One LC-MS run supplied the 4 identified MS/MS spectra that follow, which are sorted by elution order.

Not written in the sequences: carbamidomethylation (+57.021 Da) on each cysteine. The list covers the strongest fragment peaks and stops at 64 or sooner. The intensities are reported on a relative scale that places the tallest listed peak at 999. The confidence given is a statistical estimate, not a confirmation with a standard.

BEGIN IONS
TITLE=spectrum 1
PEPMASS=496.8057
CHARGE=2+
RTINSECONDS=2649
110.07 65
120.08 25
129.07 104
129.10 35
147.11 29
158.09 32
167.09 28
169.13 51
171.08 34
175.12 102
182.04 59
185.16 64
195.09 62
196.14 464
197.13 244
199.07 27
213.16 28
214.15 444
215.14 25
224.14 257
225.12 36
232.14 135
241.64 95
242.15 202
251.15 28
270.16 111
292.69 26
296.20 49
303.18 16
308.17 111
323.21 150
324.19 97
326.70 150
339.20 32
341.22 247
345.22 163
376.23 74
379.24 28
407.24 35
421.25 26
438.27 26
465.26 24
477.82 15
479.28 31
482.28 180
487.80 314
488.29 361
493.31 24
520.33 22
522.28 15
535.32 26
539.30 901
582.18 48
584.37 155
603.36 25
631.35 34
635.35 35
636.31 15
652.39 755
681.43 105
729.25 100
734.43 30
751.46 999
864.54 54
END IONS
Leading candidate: QIVLGHLGR (prob. 0.99)
Protein: Phytanoyl-CoA dioxygenase, peroxisomal (PHYH, O14832)
Protein's organism: Homo sapiens
Observed mass: 991.597 Da
Order taken from the database: none
Peaks accounted for: 175.12 -> y1 +R | 232.14 -> y2 +G | 345.22 -> y3 +L | 482.28 -> y4 +H | 241.64 -> y4++ | 539.30 -> y5 +G | 270.16 -> y5++ | 652.39 -> y6 +L | 326.70 -> y6++ | 751.46 -> y7 +V | 376.23 -> y7++ | 864.54 -> y8 +I | 242.15 -> b2 +QI | 341.22 -> b3 +V | 158.09 -> y1-NH3 | 465.26 -> y4-NH3 | 522.28 -> y5-NH3 | 734.43 -> y7-NH3 | 224.14 -> b2-H2O | 225.12 -> b2-NH3 | 323.21 -> b3-H2O | 324.19 -> b3-NH3 | 493.31 -> b5-H2O | 631.35 -> b6-NH3 | 214.15 -> a2 | 487.80 -> prec-H2O++ | 488.29 -> prec-NH3++ | 167.09 -> GH-CO internal | 185.16 -> IV-CO internal | 195.09 -> GH internal | 213.16 -> IV internal | 251.15 -> HL internal | 308.17 -> LGH internal | 407.24 -> VLGH internal | 421.25 -> LGHL internal | 110.07 -> Imm-H

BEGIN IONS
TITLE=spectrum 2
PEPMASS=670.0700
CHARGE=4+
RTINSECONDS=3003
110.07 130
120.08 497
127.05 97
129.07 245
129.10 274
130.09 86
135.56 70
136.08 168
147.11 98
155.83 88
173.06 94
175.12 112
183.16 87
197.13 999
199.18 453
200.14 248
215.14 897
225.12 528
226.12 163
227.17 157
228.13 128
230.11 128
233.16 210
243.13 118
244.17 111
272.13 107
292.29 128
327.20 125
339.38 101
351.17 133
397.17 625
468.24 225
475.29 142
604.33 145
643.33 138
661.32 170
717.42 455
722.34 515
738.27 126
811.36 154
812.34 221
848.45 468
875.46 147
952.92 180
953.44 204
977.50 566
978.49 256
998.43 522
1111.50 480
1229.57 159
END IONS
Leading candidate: Q[Deamidated]IGDVFISHSQEETQEMLEEAKK (prob. 0.85) / none of these (prob. 0.15)
Protein: Prefoldin subunit 4 (PFDN4, Q9NQP4)
Protein's organism: Homo sapiens
Observed mass: 2676.251 Da
Order taken from the database: Q1-I2, G3-F6, I7-Q15, E20-K22
Peaks accounted for: 147.11 -> y1 +K | 475.29 -> y4 +EAK | 604.33 -> y5 +E | 717.42 -> y6 +L | 848.45 -> y7 +M | 977.50 -> y8 +E | 243.13 -> b2 +Q[Deamidated]I | 661.32 -> b6 | 129.10 -> y1-H2O | 130.09 -> y1-NH3 | 225.12 -> b2-H2O | 397.17 -> b4-H2O | 215.14 -> a2 | 110.07 -> Imm-H | 120.08 -> Imm-F

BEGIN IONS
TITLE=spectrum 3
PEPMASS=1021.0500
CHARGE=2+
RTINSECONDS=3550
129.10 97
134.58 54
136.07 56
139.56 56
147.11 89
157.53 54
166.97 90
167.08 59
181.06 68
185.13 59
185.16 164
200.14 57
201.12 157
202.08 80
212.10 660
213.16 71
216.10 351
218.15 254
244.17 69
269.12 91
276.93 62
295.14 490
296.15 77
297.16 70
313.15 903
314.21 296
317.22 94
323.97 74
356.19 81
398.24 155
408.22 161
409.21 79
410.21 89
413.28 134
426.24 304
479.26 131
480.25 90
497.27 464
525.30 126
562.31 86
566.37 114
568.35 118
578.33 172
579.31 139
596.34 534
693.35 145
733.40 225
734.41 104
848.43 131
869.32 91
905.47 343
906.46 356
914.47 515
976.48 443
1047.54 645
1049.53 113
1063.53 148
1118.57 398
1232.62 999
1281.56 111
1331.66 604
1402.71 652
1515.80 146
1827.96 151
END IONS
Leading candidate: VIPNTLAVNAAQDSTDLVAK with an M+1 precursor (prob. 0.90)
Protein: T-complex protein 1 subunit alpha (TCP1, P17987)
Protein's organism: Homo sapiens
Observed mass: 2040.085 Da (M+1 peak)
Order taken from the database: V1-I2, P3-T5, S14-L17
Peaks accounted for: 147.11 -> y1 +K | 218.15 -> y2 +A | 317.22 -> y3 +V | 733.40 -> y7 | 848.43 -> y8 +D | 976.48 -> y9 +Q | 1047.54 -> y10 +A | 1118.57 -> y11 +A | 1232.62 -> y12 +N | 1331.66 -> y13 +V | 1402.71 -> y14 +A | 1515.80 -> y15 +L | 1827.96 -> y18 +PNT | 914.47 -> y18++ | 213.16 -> b2 +VI | 525.30 -> b5 +PNT | 129.10 -> y1-H2O | 200.14 -> y2-H2O | 201.12 -> y2-NH3 | 413.28 -> y4-NH3 | 693.35 -> y14-NH3++ | 905.47 -> y18-H2O++ | 185.16 -> a2 | 185.13 -> LA internal | 212.10 -> PN internal | 216.10 -> NT internal | 295.14 -> PNT-H2O internal | 313.15 -> PNT internal | 356.19 -> AVNA internal | 426.24 -> IPNT internal | 497.27 -> PNTLA internal | 596.34 -> PNTLAV internal

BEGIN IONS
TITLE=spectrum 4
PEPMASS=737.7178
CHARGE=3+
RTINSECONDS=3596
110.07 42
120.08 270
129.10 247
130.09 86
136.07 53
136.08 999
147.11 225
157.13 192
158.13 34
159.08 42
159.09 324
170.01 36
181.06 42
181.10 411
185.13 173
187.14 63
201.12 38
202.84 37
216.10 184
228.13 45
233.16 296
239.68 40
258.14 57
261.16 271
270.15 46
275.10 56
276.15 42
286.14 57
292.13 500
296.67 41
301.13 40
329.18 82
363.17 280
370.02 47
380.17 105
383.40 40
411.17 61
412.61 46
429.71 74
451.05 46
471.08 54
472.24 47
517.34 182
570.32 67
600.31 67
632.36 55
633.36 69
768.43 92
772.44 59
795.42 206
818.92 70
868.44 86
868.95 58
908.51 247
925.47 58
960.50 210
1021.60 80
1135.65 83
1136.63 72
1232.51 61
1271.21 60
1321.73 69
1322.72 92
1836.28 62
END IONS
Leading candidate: YQAIVDAEWNILYDKLEK (prob. 0.99)
Protein: T-complex protein 1 subunit eta (CCT7, Q99832)
Protein's organism: Homo sapiens
Observed mass: 2210.132 Da
Order taken from the database: Y1-Q2, D6-E8, K15-L16
Peaks accounted for: 147.11 -> y1 +K | 276.15 -> y2 +E | 517.34 -> y4 +KL | 632.36 -> y5 +D | 795.42 -> y6 +Y | 908.51 -> y7 +L | 1021.60 -> y8 +I | 1135.65 -> y9 +N | 1321.73 -> y10 +W | 818.92 -> y13++ +DAE | 868.44 -> y14++ +V | 960.50 -> y16++ +AI | 292.13 -> b2 +YQ | 363.17 -> b3 +A | 129.10 -> y1-H2O | 130.09 -> y1-NH3 | 258.14 -> y2-H2O | 275.10 -> b2-NH3 | 157.13 -> AI-CO internal | 185.13 -> AI internal | 228.13 -> NI internal | 286.14 -> VDA internal | 301.13 -> WN internal | 136.08 -> Imm-Y | 159.09 -> Imm-W

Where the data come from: Organism: Homo sapiens. The data were collected using HCD fragmentation.